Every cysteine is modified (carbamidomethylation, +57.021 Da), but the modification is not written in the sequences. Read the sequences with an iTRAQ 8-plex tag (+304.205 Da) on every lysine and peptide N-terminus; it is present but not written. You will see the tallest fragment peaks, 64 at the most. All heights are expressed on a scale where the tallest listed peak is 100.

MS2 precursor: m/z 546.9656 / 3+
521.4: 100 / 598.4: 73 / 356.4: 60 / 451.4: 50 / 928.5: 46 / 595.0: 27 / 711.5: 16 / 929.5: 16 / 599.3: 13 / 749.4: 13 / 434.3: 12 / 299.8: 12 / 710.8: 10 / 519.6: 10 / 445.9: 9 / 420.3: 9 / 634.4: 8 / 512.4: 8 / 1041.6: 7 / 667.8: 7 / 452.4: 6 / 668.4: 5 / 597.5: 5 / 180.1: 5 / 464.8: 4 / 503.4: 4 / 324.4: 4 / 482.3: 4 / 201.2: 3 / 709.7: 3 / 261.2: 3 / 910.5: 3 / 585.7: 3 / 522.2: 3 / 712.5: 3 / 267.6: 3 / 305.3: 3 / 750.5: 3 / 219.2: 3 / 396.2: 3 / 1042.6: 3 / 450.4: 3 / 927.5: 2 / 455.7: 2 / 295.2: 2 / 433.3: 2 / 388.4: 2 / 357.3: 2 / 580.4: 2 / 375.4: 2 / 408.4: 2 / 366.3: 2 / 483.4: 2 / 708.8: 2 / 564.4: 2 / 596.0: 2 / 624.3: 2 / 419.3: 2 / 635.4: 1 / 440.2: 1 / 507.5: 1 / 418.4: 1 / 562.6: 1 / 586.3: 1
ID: QMFTNDFK (0.80)
Neutral mass: 1637.875 Da
Identified fragments:
521.4: 100 "b6++" / 598.4: 73 "y2" / 356.4: 60 "b3++" / 451.4: 50 "y1" / 928.5: 46 "y5" / 595.0: 27 "b7++ or y7-H2O++" / 711.5: 16 "b3" / 929.5: 16 "y5 13C" / 599.3: 13 "y2 13C" / 749.4: 13 "n/a" / 434.3: 12 "y1-NH3" / 299.8: 12 "y2++" / 710.8: 10 "n/a" / 519.6: 10 "n/a" / 445.9: 9 "n/a" / 420.3: 9 "n/a" / 634.4: 8 "n/a" / 512.4: 8 "b6-H2O++" / 1041.6: 7 "b6" / 667.8: 7 "n/a" / 452.4: 6 "y1 13C" / 668.4: 5 "n/a" / 597.5: 5 "n/a" / 180.1: 5 "n/a" / 464.8: 4 "y5++" / 503.4: 4 "n/a" / 324.4: 4 "n/a" / 482.3: 4 "n/a" / 201.2: 3 "n/a" / 709.7: 3 "n/a" / 261.2: 3 "n/a" / 910.5: 3 "n/a" / 585.7: 3 "n/a" / 522.2: 3 "n/a" / 712.5: 3 "b3 13C" / 267.6: 3 "n/a" / 305.3: 3 "n/a" / 750.5: 3 "n/a" / 219.2: 3 "n/a" / 396.2: 3 "n/a" / 1042.6: 3 "b6 13C" / 450.4: 3 "n/a" / 927.5: 2 "n/a" / 455.7: 2 "n/a" / 295.2: 2 "n/a" / 433.3: 2 "n/a" / 388.4: 2 "n/a" / 357.3: 2 "n/a" / 580.4: 2 "n/a" / 375.4: 2 "n/a" / 408.4: 2 "n/a" / 366.3: 2 "n/a" / 483.4: 2 "n/a" / 708.8: 2 "n/a" / 564.4: 2 "n/a" / 596.0: 2 "n/a" / 624.3: 2 "n/a" / 419.3: 2 "n/a" / 635.4: 1 "n/a" / 440.2: 1 "n/a" / 507.5: 1 "n/a" / 418.4: 1 "n/a" / 562.6: 1 "n/a" / 586.3: 1 "n/a"

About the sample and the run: This sample is of Rattus rattus origin. Recorded for this sample: material: INS-1E insulinoma cells; strain: INS-1E. Peptides were generated by digestion with trypsin. Spectra were recorded on LTQ Orbitrap Velos using CID fragmentation. The fragment scans are low resolution (about ±0.5 m/z).